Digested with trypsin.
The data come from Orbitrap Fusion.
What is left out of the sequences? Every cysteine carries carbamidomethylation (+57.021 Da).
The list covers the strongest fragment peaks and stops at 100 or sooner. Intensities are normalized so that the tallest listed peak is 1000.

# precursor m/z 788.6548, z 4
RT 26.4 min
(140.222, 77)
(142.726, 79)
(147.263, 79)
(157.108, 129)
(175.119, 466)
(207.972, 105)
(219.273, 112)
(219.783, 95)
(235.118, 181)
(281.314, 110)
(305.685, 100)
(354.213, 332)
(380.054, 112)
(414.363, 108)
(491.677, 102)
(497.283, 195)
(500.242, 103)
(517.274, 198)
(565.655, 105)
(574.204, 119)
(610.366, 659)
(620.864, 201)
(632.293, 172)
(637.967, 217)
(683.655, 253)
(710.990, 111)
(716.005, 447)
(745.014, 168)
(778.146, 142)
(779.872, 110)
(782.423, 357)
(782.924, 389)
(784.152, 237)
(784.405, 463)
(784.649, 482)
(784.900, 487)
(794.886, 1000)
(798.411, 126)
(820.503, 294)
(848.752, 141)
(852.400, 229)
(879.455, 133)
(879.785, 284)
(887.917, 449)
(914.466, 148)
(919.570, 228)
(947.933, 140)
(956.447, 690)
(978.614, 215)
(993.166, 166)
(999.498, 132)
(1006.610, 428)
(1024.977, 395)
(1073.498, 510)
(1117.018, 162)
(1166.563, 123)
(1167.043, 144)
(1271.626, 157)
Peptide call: RPTAAIPIVSPHHADSRPANSSEKDNIDR
Estimated confidence: 0.99
Elemental formula: C132H215N45O45
Share of listed intensity explained: 81%
Backbone bonds with an ion: 14 of 28
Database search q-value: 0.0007
Precursor neutral mass: 3150.590 Da
Order taken from the database: R1-A5, S16-K24, N26-D28
Ions assigned: 157.11 -> y1-H2O; 175.12 -> y1; 235.12 -> int(PH); 305.69 -> b6++; 354.21 -> b7++; 497.28 -> b5; 500.24 -> y4-NH3; 517.27 -> y4; 610.37 -> b6; 620.86 -> b12++; 632.29 -> y5; 637.97 -> y17+++; 683.66 -> y18+++; 716.01 -> y19+++; 745.01 -> y20+++; 782.42 -> b15++; 782.92 -> b15++ M+1; 784.15 -> parent-H2O++++; 784.41 -> parent-NH3++++; 784.65 -> parent-NH3++++ M+1; 784.90 -> parent-NH3++++ M+2; 794.89 -> y14++; 820.50 -> b8; 852.40 -> y15++; 887.92 -> y16++; 919.57 -> b9; 947.93 -> y17-NH3++; 956.45 -> y17++; 978.61 -> a10; 993.17 -> b28+++; 1006.61 -> b10; 1024.98 -> y18++; 1073.50 -> y19++; 1117.02 -> y20++; 1166.56 -> y21++; 1271.63 -> y23++